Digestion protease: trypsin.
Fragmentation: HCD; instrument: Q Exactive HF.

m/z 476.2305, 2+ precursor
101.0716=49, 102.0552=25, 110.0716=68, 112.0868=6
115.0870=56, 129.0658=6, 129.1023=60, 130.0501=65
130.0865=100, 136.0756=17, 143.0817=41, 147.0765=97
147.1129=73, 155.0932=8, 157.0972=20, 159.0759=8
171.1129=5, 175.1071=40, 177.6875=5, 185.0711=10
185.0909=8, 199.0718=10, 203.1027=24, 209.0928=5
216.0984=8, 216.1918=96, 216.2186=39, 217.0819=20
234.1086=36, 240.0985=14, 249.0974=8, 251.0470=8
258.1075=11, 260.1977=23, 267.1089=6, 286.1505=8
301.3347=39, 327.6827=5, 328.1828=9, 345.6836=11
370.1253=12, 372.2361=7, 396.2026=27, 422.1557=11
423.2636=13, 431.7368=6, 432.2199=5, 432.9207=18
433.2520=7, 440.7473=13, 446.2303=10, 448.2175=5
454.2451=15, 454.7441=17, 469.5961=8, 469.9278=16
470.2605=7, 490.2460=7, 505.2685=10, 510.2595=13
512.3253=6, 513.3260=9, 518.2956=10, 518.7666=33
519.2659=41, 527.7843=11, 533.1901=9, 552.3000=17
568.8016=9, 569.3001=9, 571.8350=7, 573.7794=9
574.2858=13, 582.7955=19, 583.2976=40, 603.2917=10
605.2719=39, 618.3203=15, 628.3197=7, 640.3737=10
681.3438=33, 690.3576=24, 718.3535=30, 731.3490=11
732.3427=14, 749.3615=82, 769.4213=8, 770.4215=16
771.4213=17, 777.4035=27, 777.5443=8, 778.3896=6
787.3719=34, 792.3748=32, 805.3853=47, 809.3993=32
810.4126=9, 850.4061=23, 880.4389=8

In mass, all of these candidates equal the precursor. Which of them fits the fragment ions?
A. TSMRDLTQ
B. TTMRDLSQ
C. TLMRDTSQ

Choice B, TTMRDLSQ.

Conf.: 99%
Assignments: 147.0765 = y1, 234.1086 = y2, 618.3203 = y5, 749.3615 = y6, 850.4061 = y7, 203.1027 = b2, 490.2460 = b4, 605.2719 = b5, 718.3535 = b6, 805.3853 = b7, 129.0658 = y1-18, 130.0501 = y1-17, 216.0984 = y2-18, 217.0819 = y2-17, 731.3490 = y6-18, 185.0909 = b2-18, 787.3719 = b7-18, 175.1071 = a2, 690.3576 = a6, 101.0716 = immonium Q, 112.0868 = immonium R-17